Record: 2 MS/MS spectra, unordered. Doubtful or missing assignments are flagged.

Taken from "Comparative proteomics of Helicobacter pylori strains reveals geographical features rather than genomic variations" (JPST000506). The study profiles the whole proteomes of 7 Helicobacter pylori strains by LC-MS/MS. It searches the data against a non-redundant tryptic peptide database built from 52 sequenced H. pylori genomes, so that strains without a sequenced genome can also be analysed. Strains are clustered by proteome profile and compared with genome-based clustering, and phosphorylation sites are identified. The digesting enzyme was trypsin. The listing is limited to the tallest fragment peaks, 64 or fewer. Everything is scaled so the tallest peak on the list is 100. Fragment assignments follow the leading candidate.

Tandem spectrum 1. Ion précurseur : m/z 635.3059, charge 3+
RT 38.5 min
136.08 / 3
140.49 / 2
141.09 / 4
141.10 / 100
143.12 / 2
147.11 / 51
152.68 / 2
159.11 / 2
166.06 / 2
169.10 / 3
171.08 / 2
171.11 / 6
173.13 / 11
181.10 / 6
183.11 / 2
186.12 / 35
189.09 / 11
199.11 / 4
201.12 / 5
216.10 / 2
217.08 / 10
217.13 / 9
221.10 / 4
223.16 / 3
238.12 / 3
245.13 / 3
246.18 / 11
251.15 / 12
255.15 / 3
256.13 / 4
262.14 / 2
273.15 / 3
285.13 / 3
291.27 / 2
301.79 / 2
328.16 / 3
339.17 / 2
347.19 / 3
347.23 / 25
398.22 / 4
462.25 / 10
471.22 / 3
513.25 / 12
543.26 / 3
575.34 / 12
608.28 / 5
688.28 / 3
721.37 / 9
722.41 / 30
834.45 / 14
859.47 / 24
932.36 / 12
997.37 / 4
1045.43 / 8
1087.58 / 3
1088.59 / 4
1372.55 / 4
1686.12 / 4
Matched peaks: [(147.11, "y1"), (173.13, "internal TV-28"), (183.11, "internal TV-18"), (186.12, "b1"), (189.09, "internal SE-28"), (201.12, "internal TV"), (217.08, "internal SE"), (223.16, "internal LH-28"), (246.18, "y2"), (251.15, "internal LH"), (255.15, "b2-18"), (256.13, "b2-17"), (273.15, "b2"), (285.13, "internal HF"), (347.23, "y3"), (398.22, "internal LHF"), (462.25, "y4"), (513.25, "internal DLHF"), (575.34, "y5"), (688.28, "b6"), (722.41, "y6"), (859.47, "y7"), (932.36, "b8"), (1045.43, "b9"), (1087.58, "y9"), (1088.59, "y9 13C")]
Likeliest peptide: (cam)-KSEGDNEDLHFLDTVK (confidence 0.80); alternatively K(cam)SEGDNEDLHFLDTVK (confidence 0.10)
Same sequence; the site is what is uncertain.

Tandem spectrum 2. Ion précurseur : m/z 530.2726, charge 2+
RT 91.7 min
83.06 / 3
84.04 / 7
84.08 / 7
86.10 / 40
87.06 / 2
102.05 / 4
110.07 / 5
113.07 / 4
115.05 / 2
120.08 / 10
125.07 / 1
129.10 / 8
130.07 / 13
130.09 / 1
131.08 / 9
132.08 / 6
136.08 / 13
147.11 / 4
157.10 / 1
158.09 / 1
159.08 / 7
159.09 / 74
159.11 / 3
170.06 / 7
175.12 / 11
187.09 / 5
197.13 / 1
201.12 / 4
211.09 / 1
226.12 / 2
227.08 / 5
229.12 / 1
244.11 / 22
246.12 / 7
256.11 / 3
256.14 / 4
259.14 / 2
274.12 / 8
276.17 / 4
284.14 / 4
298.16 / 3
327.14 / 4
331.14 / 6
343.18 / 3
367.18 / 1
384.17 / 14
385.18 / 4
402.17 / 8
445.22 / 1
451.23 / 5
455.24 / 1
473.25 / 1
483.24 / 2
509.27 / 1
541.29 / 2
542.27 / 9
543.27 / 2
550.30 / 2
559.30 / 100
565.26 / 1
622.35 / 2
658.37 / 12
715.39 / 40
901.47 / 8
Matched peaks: [(129.10, "internal GV-28"), (131.08, "a2"), (157.10, "internal GV"), (158.09, "y1-17"), (159.08, "b2"), (159.09, "imm(W)"), (175.12, "y1"), (197.13, "internal VP"), (244.11, "internal WG"), (246.12, "internal SW-28"), (256.11, "internal SW-18"), (256.14, "internal PW-28"), (259.14, "y2-17"), (274.12, "internal SW"), (276.17, "y2"), (284.14, "internal PW"), (327.14, "b3-18"), (331.14, "internal SWG"), (343.18, "internal WGV"), (384.17, "b4-18"), (402.17, "b4"), (445.22, "y3-17"), (483.24, "b5-18"), (541.29, "y4-18"), (542.27, "y4-17"), (559.30, "y4"), (658.37, "y5"), (715.39, "y6"), (901.47, "y7")]
Likeliest peptide: ASWGVPWTR (confidence 0.99)
Elemental formula: C50H70N14O12
Error: +0.8 ppm